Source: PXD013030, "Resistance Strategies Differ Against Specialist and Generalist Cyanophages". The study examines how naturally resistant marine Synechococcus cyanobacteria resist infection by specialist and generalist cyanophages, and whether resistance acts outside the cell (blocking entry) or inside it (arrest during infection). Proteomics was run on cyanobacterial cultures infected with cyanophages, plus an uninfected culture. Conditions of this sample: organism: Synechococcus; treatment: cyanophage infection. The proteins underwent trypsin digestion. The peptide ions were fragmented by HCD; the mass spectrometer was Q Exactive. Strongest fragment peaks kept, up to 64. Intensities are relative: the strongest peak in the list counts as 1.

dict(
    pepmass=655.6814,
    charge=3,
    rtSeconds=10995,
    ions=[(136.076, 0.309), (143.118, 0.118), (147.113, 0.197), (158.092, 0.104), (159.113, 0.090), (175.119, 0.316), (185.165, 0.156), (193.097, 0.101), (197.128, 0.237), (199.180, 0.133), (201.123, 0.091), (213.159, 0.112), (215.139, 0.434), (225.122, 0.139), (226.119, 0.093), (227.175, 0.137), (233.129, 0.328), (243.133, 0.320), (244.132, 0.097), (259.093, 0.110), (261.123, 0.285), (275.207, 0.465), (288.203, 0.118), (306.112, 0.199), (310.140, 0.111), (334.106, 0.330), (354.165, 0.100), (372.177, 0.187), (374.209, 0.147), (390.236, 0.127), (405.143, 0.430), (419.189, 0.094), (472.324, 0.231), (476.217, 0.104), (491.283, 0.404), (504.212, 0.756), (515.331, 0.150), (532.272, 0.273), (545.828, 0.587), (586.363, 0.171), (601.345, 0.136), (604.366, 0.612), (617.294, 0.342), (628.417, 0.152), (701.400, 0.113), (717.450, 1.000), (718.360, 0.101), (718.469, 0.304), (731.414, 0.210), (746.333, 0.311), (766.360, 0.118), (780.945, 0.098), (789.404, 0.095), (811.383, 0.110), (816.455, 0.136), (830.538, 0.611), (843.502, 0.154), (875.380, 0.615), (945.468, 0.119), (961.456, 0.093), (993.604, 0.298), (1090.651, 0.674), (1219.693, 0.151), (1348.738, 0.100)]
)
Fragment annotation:
y6	717.450
b4	504.212
y9	1090.651
b7	875.380
y5	604.366
y7	830.538
y9(2+)	545.828
y2	275.207
internal LT	215.139
b3	405.143
y4	491.283
b5	617.294
b2	334.106
internal PY-CO	233.129
internal LE	243.133
b6	746.333
Y immonium	136.076
y8	993.604
internal PY	261.123
internal LT-H2O	197.128
y12(2+)	731.414
a2	306.112
y1	147.113
internal LEE	372.177
y5-H2O	586.363
internal VL-CO	185.165
y10	1219.693
internal PYI	374.209
internal LE-H2O	225.122
internal IL	227.175
y10-H2O(2+)	601.345
internal IL-CO	199.180
y3	390.236
internal VL	213.159
b7-CH4SO	811.383
internal EE	259.093
a4	476.217
y11	1348.738
internal LEE-H2O	354.165
y13(2+)	780.945
Sequences that fit:
  (cam)-M(ox)EAVLEEPYILLTDKK | moderate, 70%
  M(ox)E(cam)AVLEEPYILLTDKK | very weak, 5%
The doubt is over which residue is modified.
Observed mass: 1964.022 Da